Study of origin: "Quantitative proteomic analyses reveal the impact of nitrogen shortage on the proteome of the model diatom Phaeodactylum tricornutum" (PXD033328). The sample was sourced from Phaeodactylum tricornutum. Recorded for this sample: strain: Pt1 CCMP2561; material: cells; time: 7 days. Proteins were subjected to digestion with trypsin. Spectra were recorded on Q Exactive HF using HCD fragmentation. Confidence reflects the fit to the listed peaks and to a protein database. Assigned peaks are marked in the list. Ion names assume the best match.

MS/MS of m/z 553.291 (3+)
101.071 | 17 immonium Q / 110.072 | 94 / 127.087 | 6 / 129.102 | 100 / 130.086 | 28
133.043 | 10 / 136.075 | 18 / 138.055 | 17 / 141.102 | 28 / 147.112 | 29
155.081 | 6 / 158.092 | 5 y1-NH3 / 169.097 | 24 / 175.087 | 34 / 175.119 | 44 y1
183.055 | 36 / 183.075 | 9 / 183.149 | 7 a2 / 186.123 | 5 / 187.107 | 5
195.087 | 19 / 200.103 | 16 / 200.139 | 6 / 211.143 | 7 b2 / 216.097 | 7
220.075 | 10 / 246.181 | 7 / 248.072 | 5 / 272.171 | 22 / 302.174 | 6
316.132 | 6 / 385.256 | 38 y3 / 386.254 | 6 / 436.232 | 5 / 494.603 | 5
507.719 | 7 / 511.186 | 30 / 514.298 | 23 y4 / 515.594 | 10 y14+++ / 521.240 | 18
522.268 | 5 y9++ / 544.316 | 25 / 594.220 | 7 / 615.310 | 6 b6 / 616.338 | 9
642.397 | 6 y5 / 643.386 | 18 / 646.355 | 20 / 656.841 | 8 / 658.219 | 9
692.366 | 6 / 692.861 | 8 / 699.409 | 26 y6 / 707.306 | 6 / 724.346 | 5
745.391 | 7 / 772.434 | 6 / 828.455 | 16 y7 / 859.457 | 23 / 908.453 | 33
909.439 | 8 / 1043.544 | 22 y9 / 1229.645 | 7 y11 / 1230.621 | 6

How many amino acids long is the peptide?
15 amino acid residues.

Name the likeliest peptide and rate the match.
{"IPAM(ox)SVSQEGKEPLR": "near certain"}